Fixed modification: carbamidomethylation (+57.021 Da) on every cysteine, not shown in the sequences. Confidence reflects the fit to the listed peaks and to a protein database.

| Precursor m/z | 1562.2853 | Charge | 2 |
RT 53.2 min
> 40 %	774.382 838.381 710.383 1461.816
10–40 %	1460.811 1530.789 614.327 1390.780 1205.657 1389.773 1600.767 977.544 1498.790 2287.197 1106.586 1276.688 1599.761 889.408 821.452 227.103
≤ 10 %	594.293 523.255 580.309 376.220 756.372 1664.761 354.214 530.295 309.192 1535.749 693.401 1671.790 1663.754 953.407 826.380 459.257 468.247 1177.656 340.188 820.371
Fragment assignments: 376.22 y3, 523.26 y4, 594.29 y5, 838.38 y7, 953.41 y8, 1663.75 y14, 354.21 b4, 580.31 b6, 693.40 b7, 821.45 b8, 977.54 b10, 1106.59 b11, 1205.66 b12, 1276.69 b13, 1389.77 b14, 1460.81 b15, 459.26 y4-CH4SO, 530.30 y5-CH4SO, 774.38 y7-CH4SO, 820.37 y7-H2O, 889.41 y8-CH4SO, 1599.76 y14-CH4SO, 1177.66 a12, 340.19 int(PEL), 468.25 int(PELQ), 1390.78 b14 isotope, 1461.82 b15 isotope, 1600.77 y14-CH4SO isotope, 1664.76 y14 isotope
Likeliest peptide: KGPAPELQGVEVALAPEELELDPM(ox)AM(ox)TQK (99%)
Molecular formula: C135H223N33O47S2
Theoretical neutral mass: 3122.5516 Da
Explained intensity: 74%
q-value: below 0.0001

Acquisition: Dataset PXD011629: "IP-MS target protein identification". Sample conditions: material: SDS-PAGE gel band of immunoprecipitate; treatment: immunoprecipitation with monoclonal antibody; extract: antibody pull-down, in-gel digest. Proteins were digested with trypsin. Which fragmentation method? HCD.